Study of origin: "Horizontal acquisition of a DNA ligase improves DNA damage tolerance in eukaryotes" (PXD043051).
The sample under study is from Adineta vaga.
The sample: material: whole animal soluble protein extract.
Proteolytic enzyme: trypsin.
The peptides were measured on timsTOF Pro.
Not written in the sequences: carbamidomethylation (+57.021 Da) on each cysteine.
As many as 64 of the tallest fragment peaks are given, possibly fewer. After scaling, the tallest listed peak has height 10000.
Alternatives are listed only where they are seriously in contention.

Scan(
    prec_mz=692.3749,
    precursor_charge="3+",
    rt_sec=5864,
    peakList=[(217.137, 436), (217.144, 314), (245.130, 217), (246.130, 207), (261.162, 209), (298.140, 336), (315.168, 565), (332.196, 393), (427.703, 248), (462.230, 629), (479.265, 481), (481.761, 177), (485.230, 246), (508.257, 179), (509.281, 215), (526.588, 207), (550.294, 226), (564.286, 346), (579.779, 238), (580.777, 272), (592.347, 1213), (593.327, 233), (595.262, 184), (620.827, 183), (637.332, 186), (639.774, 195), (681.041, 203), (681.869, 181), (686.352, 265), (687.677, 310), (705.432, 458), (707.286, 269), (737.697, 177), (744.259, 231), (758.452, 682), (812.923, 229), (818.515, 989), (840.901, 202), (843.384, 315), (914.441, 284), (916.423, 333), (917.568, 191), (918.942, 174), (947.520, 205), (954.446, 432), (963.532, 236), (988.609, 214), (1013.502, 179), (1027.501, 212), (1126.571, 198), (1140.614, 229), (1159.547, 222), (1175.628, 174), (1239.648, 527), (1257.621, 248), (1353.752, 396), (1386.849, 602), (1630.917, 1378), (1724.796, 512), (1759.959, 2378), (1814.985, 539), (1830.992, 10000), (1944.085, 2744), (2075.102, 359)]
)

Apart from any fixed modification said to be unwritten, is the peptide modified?
No, nothing to report.

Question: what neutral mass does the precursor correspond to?
First m/z − 1.00728, then × 3: 2074.103 Da.

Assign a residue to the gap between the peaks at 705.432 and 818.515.
The interval measures 113.083 and matches leucine or isoleucine (L/I), residue mass 113.084.

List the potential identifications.
MLAEDELREAVLLIFANK (high, 99%)

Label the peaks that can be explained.
217.14 -> a2 | 245.13 -> b2 | 261.16 -> internal IF | 315.17 -> y3-NH3 | 332.20 -> y3 | 462.23 -> y4-NH3 | 479.27 -> y4 | 579.78 -> b10++ | 592.35 -> y5 | 705.43 -> y6 | 758.45 -> y13++ | 818.52 -> y7 | 917.57 -> y8 | 963.53 -> y17-H2O++ | 988.61 -> y9 | 1257.62 -> b11 | 1386.85 -> y12 | 1630.92 -> y14 | 1759.96 -> y15 | 1814.99 -> b16 | 1830.99 -> y16 | 1944.09 -> y17

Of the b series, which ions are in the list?
b2, b10, b11 and b16.

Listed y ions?
y3, y4, y5, y6, y7, y8, y9, y12, y13, y14, y15, y16 and y17.

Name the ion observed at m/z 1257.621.
m/z 1257.621 is due to b11, that is, the first 11 residues (MLAEDELREAV), charge 1+.

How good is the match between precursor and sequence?
The calculated value is m/z 692.3784, and the resulting error is -5.0 ppm.